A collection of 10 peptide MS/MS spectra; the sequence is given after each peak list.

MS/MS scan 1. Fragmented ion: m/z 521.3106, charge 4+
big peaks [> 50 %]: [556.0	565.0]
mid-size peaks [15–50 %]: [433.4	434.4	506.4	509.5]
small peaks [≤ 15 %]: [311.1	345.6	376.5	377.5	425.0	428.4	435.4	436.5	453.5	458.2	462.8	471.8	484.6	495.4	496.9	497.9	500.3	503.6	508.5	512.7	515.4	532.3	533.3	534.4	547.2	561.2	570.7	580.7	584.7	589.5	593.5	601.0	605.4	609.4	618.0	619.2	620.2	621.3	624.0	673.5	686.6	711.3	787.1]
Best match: [TMT6plex]-AIPSLHGPLMVLNHVVR
Match confidence: 0.90
Modified residues: a TMT 6/10/11-plex tag on the N-terminus | Observed mass: 2081.213 Da | Stretches of unproven order: A1-H6, P8-M10, L12-R17
Matched peaks:
- 589.5: y10++
- 618.0: y11++
- 624.0: b10++
- 673.5: b11++

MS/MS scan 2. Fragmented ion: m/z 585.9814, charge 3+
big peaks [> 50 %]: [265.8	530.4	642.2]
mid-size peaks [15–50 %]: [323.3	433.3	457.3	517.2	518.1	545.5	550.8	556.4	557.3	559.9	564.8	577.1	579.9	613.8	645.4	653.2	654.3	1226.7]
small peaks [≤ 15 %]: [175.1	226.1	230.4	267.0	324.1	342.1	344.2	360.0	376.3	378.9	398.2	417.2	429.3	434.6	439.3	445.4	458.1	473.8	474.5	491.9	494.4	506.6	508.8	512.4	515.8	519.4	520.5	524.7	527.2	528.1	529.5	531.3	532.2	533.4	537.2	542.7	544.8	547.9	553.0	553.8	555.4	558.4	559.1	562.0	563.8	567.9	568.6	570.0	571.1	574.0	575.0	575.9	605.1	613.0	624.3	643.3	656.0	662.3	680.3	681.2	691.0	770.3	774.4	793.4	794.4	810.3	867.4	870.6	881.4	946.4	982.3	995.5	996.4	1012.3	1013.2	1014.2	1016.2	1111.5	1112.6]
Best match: [TMT6plex]-NLQPQGDEDPGK[TMT6plex]
Match confidence: 0.99
Modified residues: a TMT 6/10/11-plex tag on the N-terminus and a TMT 6/10/11-plex tag on K12 | Observed mass: 1754.922 Da | Stretches of unproven order: Q3-Q5
Matched peaks:
- 265.8: y3++
- 323.3: y4++
- 344.2: b1
- 376.3: y1
- 429.3: a2
- 433.3: y2
- 445.4: y6++
- 457.3: b2
- 458.1: b2 iso1
- 473.8: y7++
- 491.9: b7++
- 512.4: y3-H2O
- 530.4: y3
- 531.3: y3 iso1
- 556.4: b8++
- 579.9: precursor-H2O+++
- 613.8: b9++
- 645.4: y4
- 653.2: b10-H2O++
- 662.3: b10++
- 774.4: y5
- 793.4: b5-NH3
- 1226.7: b9

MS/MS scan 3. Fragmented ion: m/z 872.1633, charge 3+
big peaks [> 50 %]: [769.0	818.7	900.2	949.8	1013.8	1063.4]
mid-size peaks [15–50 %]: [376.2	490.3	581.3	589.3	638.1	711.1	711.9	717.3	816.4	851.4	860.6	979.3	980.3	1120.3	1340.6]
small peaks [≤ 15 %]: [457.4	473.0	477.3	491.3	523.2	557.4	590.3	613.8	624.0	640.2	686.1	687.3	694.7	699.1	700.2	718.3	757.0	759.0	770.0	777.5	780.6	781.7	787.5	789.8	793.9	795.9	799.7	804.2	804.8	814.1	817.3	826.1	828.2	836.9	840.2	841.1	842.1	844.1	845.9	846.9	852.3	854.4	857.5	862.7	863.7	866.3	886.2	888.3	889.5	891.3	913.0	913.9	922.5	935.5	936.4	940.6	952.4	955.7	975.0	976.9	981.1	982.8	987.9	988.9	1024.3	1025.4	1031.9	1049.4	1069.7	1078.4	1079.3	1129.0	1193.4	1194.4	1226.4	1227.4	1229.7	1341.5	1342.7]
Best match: [TMT6plex]-LQTNPLQHLFDVYVQVNK[TMT6plex]
Match confidence: 0.99
Modified residues: a TMT 6/10/11-plex tag on the N-terminus and a TMT 6/10/11-plex tag on K18 | Observed mass: 2613.468 Da | Stretches of unproven order: L1-Q7
Matched peaks:
- 376.2: y1
- 490.3: y2
- 491.3: y2 iso1
- 581.3: b8++
- 589.3: y3
- 590.3: y3 iso1
- 638.1: b9++
- 711.9: b10++
- 717.3: y4
- 718.3: y4 iso1
- 769.0: b11++
- 795.9: y11++
- 816.4: y5
- 817.3: y5 iso1
- 818.7: b12++
- 866.3: precursor-H2O+++
- 900.2: b13++
- 949.8: b14++
- 1013.8: b15++
- 1063.4: b16++
- 1078.4: y7
- 1340.6: y9
- 1341.5: y9 iso1

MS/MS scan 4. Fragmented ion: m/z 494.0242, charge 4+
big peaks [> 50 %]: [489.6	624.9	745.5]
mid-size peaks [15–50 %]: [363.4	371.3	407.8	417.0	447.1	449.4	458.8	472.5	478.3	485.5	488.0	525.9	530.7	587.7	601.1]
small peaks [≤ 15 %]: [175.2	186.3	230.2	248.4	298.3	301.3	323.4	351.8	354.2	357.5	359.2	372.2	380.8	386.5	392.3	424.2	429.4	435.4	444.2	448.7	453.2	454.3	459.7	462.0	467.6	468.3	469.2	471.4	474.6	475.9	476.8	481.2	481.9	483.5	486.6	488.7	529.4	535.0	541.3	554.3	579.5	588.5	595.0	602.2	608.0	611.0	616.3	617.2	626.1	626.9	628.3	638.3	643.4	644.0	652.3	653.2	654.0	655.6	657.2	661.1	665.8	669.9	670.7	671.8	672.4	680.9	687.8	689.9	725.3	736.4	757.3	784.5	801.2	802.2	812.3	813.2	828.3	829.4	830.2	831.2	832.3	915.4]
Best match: [TMT6plex]-VEHEDRGPVPSGIPVR
Match confidence: 0.90
Modified residues: a TMT 6/10/11-plex tag on the N-terminus | Observed mass: 1972.068 Da | Stretches of unproven order: V1-H3, E4-V9, P14-V15
Matched peaks:
- 175.2: y1
- 298.3: b3++
- 371.3: y3
- 372.2: y3 iso1
- 417.0: b9+++
- 449.4: b10+++
- 478.3: b11+++
- 541.3: y5
- 624.9: b9++
- 628.3: y6
- 689.9: y13++
- 725.3: y7
- 736.4: b12-H2O++
- 745.5: b12++
- 802.2: b13++

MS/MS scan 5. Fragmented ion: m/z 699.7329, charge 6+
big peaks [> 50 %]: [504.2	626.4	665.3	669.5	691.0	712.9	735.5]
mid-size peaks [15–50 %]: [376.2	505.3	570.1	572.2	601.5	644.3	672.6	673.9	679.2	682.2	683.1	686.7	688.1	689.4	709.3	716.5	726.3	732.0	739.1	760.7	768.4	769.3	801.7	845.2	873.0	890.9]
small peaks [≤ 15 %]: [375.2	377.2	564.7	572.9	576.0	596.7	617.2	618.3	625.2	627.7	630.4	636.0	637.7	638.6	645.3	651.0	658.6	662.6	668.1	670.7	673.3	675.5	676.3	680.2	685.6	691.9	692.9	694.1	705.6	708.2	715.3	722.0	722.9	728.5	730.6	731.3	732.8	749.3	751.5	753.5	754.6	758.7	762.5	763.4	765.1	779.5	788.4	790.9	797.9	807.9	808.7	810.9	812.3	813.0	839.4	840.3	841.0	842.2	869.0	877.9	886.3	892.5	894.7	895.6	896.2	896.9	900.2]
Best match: [TMT6plex]-K[TMT6plex]K[TMT6plex]PTPIQLNPAPDGSAVNGTSSAETNLEALQK[TMT6plex]
Match confidence: 0.98
Modified residues: a TMT 6/10/11-plex tag on the N-terminus, a TMT 6/10/11-plex tag on K1, a TMT 6/10/11-plex tag on K2 and a TMT 6/10/11-plex tag on K32 | Observed mass: 4192.354 Da | Stretches of unproven order: K1-V17, N18-A29
Matched peaks:
- 376.2: y1
- 377.2: y1 iso1
- 504.2: y2
- 505.3: y2 iso1
- 617.2: y3
- 801.7: b17+++

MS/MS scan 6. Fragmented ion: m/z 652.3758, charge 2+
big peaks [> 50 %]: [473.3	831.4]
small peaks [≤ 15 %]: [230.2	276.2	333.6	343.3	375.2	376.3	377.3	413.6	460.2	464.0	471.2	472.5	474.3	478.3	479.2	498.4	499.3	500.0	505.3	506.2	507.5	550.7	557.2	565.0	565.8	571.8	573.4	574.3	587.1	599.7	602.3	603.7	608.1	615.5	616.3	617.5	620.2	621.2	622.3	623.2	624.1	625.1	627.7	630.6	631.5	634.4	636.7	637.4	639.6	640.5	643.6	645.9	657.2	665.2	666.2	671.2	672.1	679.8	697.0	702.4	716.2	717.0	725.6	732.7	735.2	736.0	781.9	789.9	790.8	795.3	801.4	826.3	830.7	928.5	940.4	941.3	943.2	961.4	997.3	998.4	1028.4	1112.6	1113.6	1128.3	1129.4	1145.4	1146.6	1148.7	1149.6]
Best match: [TMT6plex]-LC[Carbamidomethyl]VNDPK[TMT6plex]
Match confidence: 0.90
Modified residues: a TMT 6/10/11-plex tag on the N-terminus, carbamidomethylation on C2 and a TMT 6/10/11-plex tag on K7 | Observed mass: 1302.737 Da | Stretches of unproven order: C2-D5
Matched peaks:
- 376.3: y1
- 377.3: y1 iso1
- 473.3: y2
- 474.3: y2 iso1
- 574.3: a3
- 643.6: precursor-H2O++
- 831.4: b5
- 961.4: y6

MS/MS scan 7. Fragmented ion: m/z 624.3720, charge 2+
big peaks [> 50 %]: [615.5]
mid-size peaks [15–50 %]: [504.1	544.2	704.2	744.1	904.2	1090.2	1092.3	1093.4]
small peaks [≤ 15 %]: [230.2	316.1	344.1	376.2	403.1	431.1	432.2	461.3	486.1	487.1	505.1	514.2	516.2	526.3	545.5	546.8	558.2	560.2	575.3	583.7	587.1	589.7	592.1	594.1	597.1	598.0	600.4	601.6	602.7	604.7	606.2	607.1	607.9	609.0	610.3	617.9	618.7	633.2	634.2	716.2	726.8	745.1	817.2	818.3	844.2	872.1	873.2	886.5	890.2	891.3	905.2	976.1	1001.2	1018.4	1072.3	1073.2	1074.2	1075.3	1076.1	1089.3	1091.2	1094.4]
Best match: [TMT6plex]-NSLAEQK[TMT6plex]
Match confidence: 0.99
Modified residues: a TMT 6/10/11-plex tag on the N-terminus and a TMT 6/10/11-plex tag on K7 | Observed mass: 1246.729 Da | Stretches of unproven order: none
Matched peaks:
- 316.1: a1
- 344.1: b1
- 376.2: y1
- 403.1: a2
- 431.1: b2
- 432.2: b2 iso1
- 487.1: y2-NH3
- 504.1: y2
- 505.1: y2 iso1
- 516.2: a3
- 526.3: b3-H2O
- 544.2: b3
- 615.5: precursor-H2O++
- 633.2: y3
- 634.2: y3 iso1
- 704.2: y4
- 716.2: a5
- 744.1: b5
- 745.1: b5 iso1
- 817.2: y5
- 818.3: y5 iso1
- 872.1: b6
- 873.2: b6 iso1
- 904.2: y6
- 905.2: y6 iso1

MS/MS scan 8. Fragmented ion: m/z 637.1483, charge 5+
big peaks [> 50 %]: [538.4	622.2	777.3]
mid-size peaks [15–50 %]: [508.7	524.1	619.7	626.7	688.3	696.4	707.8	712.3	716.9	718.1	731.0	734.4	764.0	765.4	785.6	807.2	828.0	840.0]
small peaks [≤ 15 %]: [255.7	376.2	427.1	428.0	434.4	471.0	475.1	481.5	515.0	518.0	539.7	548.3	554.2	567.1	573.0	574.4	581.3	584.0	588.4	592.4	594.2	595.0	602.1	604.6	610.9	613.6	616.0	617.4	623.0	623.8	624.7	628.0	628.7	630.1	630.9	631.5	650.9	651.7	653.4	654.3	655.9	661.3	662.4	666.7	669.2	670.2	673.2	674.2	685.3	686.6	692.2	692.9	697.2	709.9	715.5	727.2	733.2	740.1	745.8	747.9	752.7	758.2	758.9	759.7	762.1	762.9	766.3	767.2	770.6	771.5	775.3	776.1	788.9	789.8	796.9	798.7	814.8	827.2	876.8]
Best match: [TMT6plex]-RLNFQTPGMASHPPIPILELADHIER
Match confidence: 0.85
Modified residues: a TMT 6/10/11-plex tag on the N-terminus | Observed mass: 3180.705 Da | Stretches of unproven order: R1-S11, P13-I15, P16-L18, L20-D22, H23-R26
Matched peaks:
- 538.4: y14+++
- 554.2: y4
- 626.7: b15+++
- 716.9: b11++
- 734.4: b18+++
- 777.3: b19+++
- 785.6: b12++
- 807.2: y14++

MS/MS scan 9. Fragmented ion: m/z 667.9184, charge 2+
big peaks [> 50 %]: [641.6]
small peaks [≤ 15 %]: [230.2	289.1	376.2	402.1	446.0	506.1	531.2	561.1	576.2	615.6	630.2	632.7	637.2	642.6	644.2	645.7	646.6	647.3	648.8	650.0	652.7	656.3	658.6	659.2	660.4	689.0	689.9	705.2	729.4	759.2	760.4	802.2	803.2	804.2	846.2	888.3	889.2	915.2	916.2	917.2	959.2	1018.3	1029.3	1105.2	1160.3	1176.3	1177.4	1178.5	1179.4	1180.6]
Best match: [TMT6plex]-STLVESLK[TMT6plex]
Match confidence: 0.90
Modified residues: a TMT 6/10/11-plex tag on the N-terminus and a TMT 6/10/11-plex tag on K8 | Observed mass: 1333.822 Da | Stretches of unproven order: S1-L3, S6-L7
Matched peaks:
- 376.2: y1
- 531.2: b3
- 576.2: y3
- 630.2: b4
- 705.2: y4
- 759.2: b5
- 760.4: b5 iso1
- 804.2: y5

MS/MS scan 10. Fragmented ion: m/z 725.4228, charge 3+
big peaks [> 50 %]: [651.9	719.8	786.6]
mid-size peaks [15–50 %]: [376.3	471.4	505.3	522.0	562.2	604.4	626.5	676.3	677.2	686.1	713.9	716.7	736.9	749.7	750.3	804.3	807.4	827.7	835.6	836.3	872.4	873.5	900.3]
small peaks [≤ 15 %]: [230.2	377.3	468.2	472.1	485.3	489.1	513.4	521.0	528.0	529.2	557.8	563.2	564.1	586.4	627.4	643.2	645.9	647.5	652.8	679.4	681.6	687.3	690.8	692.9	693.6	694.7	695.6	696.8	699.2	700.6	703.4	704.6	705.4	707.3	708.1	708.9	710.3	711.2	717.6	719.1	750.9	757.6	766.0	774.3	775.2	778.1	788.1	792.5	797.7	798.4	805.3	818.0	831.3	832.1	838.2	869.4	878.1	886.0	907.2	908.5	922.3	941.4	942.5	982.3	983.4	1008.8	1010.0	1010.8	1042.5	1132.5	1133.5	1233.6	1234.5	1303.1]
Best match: [TMT6plex]-LGLLVFPYTHQNWK[TMT6plex]
Match confidence: 0.99
Modified residues: a TMT 6/10/11-plex tag on the N-terminus and a TMT 6/10/11-plex tag on K14 | Observed mass: 2173.247 Da | Stretches of unproven order: L1-L3, V5-F6, P7-Y8
Matched peaks:
- 376.3: y1
- 377.3: y1 iso1
- 471.4: y5++
- 513.4: b3
- 522.0: y6++
- 562.2: y2
- 563.2: y2 iso1
- 626.5: b4
- 627.4: b4 iso1
- 651.9: y8++
- 676.3: y3
- 686.1: b10++
- 750.3: b11++
- 804.3: y4
- 805.3: y4 iso1
- 807.4: b12++
- 831.3: y11++
- 872.4: b6
- 873.5: b6 iso1
- 900.3: b13++
- 941.4: y5
- 942.5: y5 iso1
- 1042.5: y6
- 1132.5: b8
- 1133.5: b8 iso1
- 1233.6: b9

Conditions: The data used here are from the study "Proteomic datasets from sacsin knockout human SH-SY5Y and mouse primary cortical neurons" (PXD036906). Derived from Mus musculus. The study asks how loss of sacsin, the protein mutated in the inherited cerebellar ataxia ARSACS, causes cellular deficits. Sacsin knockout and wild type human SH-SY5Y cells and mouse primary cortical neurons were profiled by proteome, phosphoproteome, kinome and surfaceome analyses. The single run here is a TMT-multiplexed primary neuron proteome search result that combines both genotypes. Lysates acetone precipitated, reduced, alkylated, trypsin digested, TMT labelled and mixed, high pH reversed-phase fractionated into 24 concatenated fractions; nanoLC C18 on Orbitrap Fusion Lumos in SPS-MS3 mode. The sample was digested using trypsin. Fragmentation type: CID. Fragments were measured at unit resolution, so match them within 0.5 m/z.